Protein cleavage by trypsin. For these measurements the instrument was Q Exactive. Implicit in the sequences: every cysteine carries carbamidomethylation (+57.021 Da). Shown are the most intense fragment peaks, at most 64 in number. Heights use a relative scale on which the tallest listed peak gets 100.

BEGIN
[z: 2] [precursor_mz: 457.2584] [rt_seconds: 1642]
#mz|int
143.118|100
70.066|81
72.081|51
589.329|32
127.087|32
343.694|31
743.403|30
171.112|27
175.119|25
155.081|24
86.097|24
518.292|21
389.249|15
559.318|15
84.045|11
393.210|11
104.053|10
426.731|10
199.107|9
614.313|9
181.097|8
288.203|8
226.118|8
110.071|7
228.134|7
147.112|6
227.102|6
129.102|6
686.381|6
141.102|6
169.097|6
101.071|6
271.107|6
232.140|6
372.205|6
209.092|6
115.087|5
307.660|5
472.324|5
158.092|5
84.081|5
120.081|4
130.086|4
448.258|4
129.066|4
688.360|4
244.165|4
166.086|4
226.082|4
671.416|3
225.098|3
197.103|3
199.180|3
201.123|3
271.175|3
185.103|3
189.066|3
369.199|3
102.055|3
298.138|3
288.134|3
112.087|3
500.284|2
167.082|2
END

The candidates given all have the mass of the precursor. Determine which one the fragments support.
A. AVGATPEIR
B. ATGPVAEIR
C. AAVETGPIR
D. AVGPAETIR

(D)
Number of matched b and y ions: 8 for A, 2 for B, 2 for C and 11 for D.

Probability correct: 99%
Peak assignments: 70.07 = imm(P), 72.08 = imm(V), 84.05 = imm(E-H2O), 86.10 = imm(L/I), 102.06 = imm(E), 112.09 = imm(R-NH3), 127.09 = GP-CO internal, 141.10 = PA-CO internal, 143.12 = a2, 155.08 = GP internal, 158.09 = y1-NH3, 169.10 = PA internal, 171.11 = b2, 175.12 = y1, 226.12 = GPA internal, 228.13 = b3, 271.18 = y2-NH3, 288.20 = y2, 298.14 = PAE internal, 343.69 = y6++, 372.21 = y7++, 389.25 = y3, 500.28 = y4-H2O, 518.29 = y4, 589.33 = y5, 686.38 = y6, 743.40 = y7